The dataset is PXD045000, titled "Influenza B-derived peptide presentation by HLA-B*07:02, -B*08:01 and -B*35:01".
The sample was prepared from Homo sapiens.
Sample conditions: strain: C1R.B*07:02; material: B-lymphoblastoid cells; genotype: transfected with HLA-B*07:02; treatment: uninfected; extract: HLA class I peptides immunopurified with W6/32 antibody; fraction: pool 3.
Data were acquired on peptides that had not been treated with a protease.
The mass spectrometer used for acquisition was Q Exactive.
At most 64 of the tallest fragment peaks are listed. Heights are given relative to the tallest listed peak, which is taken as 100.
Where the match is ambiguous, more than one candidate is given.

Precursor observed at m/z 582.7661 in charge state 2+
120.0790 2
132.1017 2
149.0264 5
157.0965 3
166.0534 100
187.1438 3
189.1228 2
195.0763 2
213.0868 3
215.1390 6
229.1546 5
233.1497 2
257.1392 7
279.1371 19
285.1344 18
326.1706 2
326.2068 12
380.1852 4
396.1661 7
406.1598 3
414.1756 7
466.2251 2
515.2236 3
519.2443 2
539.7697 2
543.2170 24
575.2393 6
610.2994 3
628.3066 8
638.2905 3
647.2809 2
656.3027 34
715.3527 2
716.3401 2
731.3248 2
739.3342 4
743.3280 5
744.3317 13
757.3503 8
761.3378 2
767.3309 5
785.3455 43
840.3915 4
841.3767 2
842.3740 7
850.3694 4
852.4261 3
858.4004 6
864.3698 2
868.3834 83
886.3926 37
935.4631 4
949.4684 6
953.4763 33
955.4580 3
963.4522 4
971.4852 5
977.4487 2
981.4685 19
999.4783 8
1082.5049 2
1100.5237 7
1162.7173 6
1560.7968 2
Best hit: HFEELETIM(+15.99) (prob. 99%)
Explained intensity: 72% | Bond coverage: 7 of 8 | Order not shown by the fragments: H1-F2
Fragment assignments:
120.0790 2 F immonium
132.1017 2 unassigned
149.0264 5 unassigned
157.0965 3 unassigned
166.0534 100 y1
187.1438 3 unassigned
189.1228 2 unassigned
195.0763 2 unassigned
213.0868 3 unassigned
215.1390 6 y2-CH4SO
229.1546 5 unassigned
233.1497 2 unassigned
257.1392 7 a2
279.1371 19 y2
285.1344 18 b2
326.1706 2 unassigned
326.2068 12 unassigned
380.1852 4 y3
396.1661 7 b3-H2O
406.1598 3 internal FEE
414.1756 7 b3
466.2251 2 unassigned
515.2236 3 a4
519.2443 2 internal FEEL
539.7697 2 unassigned
543.2170 24 b4
575.2393 6 unassigned
610.2994 3 unassigned
628.3066 8 a5
638.2905 3 b5-H2O
647.2809 2 unassigned
656.3027 34 b5
715.3527 2 unassigned
716.3401 2 unassigned
731.3248 2 unassigned
739.3342 4 unassigned
743.3280 5 unassigned
744.3317 13 unassigned
757.3503 8 a6
761.3378 2 unassigned
767.3309 5 b6-H2O
785.3455 43 b6
840.3915 4 unassigned
841.3767 2 unassigned
842.3740 7 unassigned
850.3694 4 unassigned
852.4261 3 unassigned
858.4004 6 a7
864.3698 2 unassigned
868.3834 83 b7-H2O
886.3926 37 b7
935.4631 4 unassigned
949.4684 6 unassigned
953.4763 33 unassigned
955.4580 3 unassigned
963.4522 4 unassigned
971.4852 5 a8
977.4487 2 unassigned
981.4685 19 b8-H2O
999.4783 8 b8
1082.5049 2 unassigned
1100.5237 7 unassigned
1162.7173 6 unassigned
1560.7968 2 unassigned